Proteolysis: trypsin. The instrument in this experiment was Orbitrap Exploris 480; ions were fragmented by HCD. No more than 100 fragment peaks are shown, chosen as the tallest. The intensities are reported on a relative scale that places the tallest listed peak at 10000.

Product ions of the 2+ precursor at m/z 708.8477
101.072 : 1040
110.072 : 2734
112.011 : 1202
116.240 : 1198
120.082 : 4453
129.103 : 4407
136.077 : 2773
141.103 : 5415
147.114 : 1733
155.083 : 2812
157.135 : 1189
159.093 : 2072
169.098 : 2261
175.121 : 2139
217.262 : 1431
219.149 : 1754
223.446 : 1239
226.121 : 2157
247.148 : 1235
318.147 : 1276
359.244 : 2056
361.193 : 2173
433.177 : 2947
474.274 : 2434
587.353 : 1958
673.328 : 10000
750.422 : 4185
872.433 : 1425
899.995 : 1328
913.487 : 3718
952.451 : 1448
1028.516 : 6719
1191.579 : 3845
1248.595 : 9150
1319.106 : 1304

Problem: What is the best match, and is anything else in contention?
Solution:
* APGYDYYLDLAR (0.99)

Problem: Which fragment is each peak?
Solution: 136.077 imm. Y; 141.103 a2; 155.083 internal-PG; 169.098 b2; 175.121 y1; 226.121 b3; 318.147 internal-PGY; 359.244 y3; 433.177 internal-PGYD; 474.274 y4; 587.353 y5; 673.328 y11^2+; 750.422 y6; 913.487 y7; 1028.516 y8; 1191.579 y9; 1248.595 y10

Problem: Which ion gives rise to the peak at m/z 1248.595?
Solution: The peak at m/z 1248.595 is the ion y10, which here means the last 10 residues (GYDYYLDLAR), charge 1+.

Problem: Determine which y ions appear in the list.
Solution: y1, y3, y4, y5, y6, y7, y8, y9, y10 and y11.